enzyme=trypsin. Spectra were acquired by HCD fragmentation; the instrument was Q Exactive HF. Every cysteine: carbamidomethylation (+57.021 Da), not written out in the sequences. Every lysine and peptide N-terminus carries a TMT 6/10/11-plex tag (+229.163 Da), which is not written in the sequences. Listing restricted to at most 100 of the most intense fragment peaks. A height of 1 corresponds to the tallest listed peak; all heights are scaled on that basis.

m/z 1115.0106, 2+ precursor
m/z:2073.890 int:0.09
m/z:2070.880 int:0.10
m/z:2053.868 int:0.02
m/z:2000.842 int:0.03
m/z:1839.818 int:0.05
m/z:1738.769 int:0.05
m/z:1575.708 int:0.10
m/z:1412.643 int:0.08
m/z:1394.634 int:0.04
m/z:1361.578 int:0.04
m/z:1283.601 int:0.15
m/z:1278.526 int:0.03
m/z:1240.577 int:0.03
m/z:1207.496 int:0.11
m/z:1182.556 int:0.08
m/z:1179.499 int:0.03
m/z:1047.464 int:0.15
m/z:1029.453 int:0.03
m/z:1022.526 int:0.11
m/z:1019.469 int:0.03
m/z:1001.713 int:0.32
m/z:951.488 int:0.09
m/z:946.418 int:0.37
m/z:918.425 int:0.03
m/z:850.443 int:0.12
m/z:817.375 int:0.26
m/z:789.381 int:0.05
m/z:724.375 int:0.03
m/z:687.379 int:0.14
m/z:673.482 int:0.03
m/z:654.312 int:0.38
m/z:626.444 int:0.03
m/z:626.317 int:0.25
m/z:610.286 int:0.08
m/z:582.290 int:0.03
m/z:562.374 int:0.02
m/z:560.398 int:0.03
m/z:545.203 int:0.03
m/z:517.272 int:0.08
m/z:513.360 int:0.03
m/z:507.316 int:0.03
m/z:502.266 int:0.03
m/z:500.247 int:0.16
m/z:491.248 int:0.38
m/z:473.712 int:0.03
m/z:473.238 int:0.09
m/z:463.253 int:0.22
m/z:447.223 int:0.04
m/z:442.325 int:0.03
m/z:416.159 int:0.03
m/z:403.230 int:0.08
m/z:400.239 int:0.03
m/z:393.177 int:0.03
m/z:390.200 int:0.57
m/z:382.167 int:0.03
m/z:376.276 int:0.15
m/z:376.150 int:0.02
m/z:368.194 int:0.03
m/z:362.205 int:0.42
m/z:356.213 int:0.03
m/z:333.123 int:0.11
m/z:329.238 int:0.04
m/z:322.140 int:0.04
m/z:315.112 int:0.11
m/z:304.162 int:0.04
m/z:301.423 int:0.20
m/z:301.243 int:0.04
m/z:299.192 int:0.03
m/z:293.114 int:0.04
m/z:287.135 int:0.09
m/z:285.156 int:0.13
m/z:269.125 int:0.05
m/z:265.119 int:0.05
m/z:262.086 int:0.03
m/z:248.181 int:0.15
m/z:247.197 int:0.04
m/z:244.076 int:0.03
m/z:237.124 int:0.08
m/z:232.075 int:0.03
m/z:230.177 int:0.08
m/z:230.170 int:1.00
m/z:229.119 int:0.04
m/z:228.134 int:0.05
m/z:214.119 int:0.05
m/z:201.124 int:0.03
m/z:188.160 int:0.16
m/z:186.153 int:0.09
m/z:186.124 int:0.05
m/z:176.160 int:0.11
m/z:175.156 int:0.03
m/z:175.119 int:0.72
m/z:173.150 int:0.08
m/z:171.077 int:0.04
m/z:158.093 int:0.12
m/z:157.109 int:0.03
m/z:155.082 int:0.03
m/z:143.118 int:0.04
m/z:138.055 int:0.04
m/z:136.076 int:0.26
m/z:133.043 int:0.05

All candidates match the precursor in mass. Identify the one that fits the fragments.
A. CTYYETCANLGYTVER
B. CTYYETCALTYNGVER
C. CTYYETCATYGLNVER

The answer is C.

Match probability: 99%
Fragment assignments: 133.043 -> imm(C(cam)) | 136.076 -> imm(Y) | 157.109 -> y1-H2O | 158.093 -> y1-NH3 | 175.119 -> y1 | 186.124 -> int. NV-CO | 201.124 -> int. VE-CO | 214.119 -> int. NV | 228.134 -> int. LN | 229.119 -> int. VE | 230.170 -> tag ion | 232.075 -> int. CA | 237.124 -> int. TY-CO | 244.076 -> int. TC-H2O | 262.086 -> int. TC | 265.119 -> int. TY | 285.156 -> int. GLN | 287.135 -> y2-NH3 | 293.114 -> int. YE | 304.162 -> y2 | 315.112 -> int. TCA-H2O | 322.140 -> int. TYG | 333.123 -> int. TCA | 362.205 -> a1 | 390.200 -> b1 | 393.177 -> int. ATYG | 403.230 -> y3 | 463.253 -> a2 | 473.238 -> b2-H2O | 491.248 -> b2 | 500.247 -> y4-NH3 | 517.272 -> y4 | 626.317 -> a3 | 654.312 -> b3 | 687.379 -> y6 | 789.381 -> a4 | 817.375 -> b4 | 850.443 -> y7 | 918.425 -> a5 | 946.418 -> b5 | 951.488 -> y8 | 1019.469 -> a6 | 1022.526 -> y9 | 1029.453 -> b6-H2O | 1047.464 -> b6 | 1179.499 -> a7 | 1182.556 -> y10 | 1207.496 -> b7 | 1278.526 -> b8 | 1283.601 -> y11 | 1361.578 -> b9-H2O | 1394.634 -> y12-H2O | 1412.643 -> y12 | 1575.708 -> y13 | 1738.769 -> y14 | 1839.818 -> y15